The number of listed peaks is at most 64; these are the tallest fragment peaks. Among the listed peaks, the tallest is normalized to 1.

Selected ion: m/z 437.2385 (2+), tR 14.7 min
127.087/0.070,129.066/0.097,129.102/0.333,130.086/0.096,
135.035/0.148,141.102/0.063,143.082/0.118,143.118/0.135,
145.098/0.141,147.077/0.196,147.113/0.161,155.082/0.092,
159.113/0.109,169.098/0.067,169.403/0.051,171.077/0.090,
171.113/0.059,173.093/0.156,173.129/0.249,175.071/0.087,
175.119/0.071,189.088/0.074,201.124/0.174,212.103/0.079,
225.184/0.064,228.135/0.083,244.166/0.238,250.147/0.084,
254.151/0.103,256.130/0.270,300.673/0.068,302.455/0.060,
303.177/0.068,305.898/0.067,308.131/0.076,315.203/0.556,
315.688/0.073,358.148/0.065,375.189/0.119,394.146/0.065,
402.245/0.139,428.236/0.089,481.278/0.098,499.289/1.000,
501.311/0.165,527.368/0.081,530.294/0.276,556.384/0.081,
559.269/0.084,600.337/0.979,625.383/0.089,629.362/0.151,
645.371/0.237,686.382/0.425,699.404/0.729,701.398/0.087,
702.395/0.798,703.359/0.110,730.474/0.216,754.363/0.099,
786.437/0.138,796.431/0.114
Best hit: SSVTPSPAK
Match probability: 99%
Formula: C37H64N10O14
Precursor error: +2.4 ppm
Explained intensity: 48%
Cleavages seen: 6 of 8
Protein match: BLOC-1-related complex subunit 5 (BORCS5, Q969J3)
Protein's organism: Homo sapiens
Neutral mass: 872.462 Da
Annotated peaks: {"499.289": "y_5", "600.337": "y_6", "699.404": "y_7", "315.203": "y_3", "129.102": "y_1-H2O", "256.130": "b_3-H2O", "147.077": "a_2", "201.124": "y_2-NH3", "147.113": "y_1", "786.437": "y_8", "375.189": "b_4", "481.278": "y_5-H2O", "130.086": "y_1-NH3", "428.236": "precursor-H2O^2+", "175.071": "b_2", "250.147": "y_5^2+", "559.269": "b_6", "300.673": "y_6^2+", "169.098": "PA internal", "141.102": "PA-CO internal"}

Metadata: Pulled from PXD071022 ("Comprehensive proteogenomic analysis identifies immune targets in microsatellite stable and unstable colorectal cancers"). Biological source: Homo sapiens. Sample conditions: material: primary tumor tissue (colon); clinical group: gastrointestinal stromal tumor; extract: HLA class I peptides (W6/32 immunoprecipitation). Data were acquired on peptides that had not been treated with a protease. Data acquired on Orbitrap Ascend.